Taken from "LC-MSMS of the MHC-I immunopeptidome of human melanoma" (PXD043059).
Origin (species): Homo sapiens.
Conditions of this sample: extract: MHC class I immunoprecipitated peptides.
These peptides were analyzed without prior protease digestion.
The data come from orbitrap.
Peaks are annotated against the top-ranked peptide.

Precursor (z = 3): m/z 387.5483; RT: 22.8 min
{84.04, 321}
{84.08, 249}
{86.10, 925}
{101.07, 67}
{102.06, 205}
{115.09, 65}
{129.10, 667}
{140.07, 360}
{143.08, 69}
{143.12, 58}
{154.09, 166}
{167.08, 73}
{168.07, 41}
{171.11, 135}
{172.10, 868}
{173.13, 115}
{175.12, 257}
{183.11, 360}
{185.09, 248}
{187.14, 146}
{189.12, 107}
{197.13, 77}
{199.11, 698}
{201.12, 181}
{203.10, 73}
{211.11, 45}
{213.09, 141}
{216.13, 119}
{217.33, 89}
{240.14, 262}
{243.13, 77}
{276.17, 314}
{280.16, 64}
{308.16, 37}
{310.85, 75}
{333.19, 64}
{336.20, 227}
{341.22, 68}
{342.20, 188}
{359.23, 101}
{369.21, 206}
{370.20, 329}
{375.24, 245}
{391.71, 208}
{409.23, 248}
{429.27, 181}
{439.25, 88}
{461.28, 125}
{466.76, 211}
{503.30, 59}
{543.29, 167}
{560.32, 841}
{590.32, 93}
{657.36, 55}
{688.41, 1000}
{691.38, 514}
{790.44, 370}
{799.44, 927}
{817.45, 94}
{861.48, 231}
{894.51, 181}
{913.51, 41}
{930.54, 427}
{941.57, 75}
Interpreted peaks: 175.12 = y1 +R, 276.17 = y2 +T, 375.24 = y3 +V, 503.30 = y4 +Q, 560.32 = y5 +G, 688.41 = y6 +K, 817.45 = y7 +E, 409.23 = y7^2+, 930.54 = y8 +L, 310.85 = y8^3+, 543.29 = y5-NH3, 336.20 = y6-NH3^2+, 799.44 = y7-H2O, 913.51 = y8-NH3, 213.09 = b2-H2O, 102.06 = a1, 203.10 = a2, 173.13 = int(VT-CO), 183.11 = int(VT-H2O), 201.12 = int(VT), 243.13 = int(LE), 84.04 = E-H2O immonium, 84.08 = K-NH3 immonium, 86.10 = L/I immonium, 101.07 = Q immonium
Proposed peptide: ETLEKGQVTR (99%)
Mods: none | Monoisotopic mass: 1159.6197 Da | Precursor error: +2.9 ppm | Backbone bonds with an ion: 8 of 9 | Protein match: EVI5-like protein (EVI5L, Q96CN4) | Precursor neutral mass: 1159.623 Da